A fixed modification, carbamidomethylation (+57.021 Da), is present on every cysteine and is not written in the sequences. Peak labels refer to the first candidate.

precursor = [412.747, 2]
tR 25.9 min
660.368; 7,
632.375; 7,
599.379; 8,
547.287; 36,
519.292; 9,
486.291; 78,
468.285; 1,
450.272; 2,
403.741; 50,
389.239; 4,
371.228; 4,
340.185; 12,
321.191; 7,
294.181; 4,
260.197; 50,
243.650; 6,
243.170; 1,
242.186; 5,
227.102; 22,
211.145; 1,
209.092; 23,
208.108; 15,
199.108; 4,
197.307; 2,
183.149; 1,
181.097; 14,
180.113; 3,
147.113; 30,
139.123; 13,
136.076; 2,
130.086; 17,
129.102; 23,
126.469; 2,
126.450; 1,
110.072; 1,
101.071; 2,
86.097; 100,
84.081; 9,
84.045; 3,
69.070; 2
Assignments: y1 at 147.113; y2 at 260.197; y3 at 389.239; y4 at 486.291; y4^2 at 243.650; y5 at 599.379; y1-H2O at 129.102; y1-NH3 at 130.086; y2-H2O at 242.186; y2-NH3 at 243.170; y3-H2O at 371.228; y4-H2O at 468.285; b2-H2O at 208.108; b2-NH3 at 209.092; b3-H2O at 321.191; b5-H2O at 547.287; b6-H2O at 660.368; a1 at 101.071; prec-H2O^2 at 403.741; internal-PI-CO at 183.149; internal-PE-CO at 199.108; internal-PI at 211.145; internal-PE at 227.102; internal-IPE at 340.185; imm(E-H2O) at 84.045; imm(K-NH3) at 84.081; imm(L/I) at 86.097
Sequence: QPIPEIK
How sure: 99%
Chemical formula: C38H65N9O11
Theoretical neutral mass: 823.4804 Da
Share of listed intensity explained: 89%
Cleavages seen: 5 of 6
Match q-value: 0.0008
Source protein: Rho-GTPase-activating protein 8 (SMACR_06590, A0A8S9A0T3)
Observed mass: 823.479 Da

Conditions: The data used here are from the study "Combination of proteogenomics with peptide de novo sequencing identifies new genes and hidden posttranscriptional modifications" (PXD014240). Source species: Sordaria macrospora. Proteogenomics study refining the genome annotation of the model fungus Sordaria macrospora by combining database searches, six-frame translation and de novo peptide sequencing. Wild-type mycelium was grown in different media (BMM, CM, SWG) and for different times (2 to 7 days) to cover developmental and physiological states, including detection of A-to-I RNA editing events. Sample conditions: strain: R19027 (wild type); genotype: wild type; genome: PRJNA391581; material: mycelium; time: 7 days; medium: BMM liquid medium; method: trypsin digestion, pH 8. The protease used was trypsin.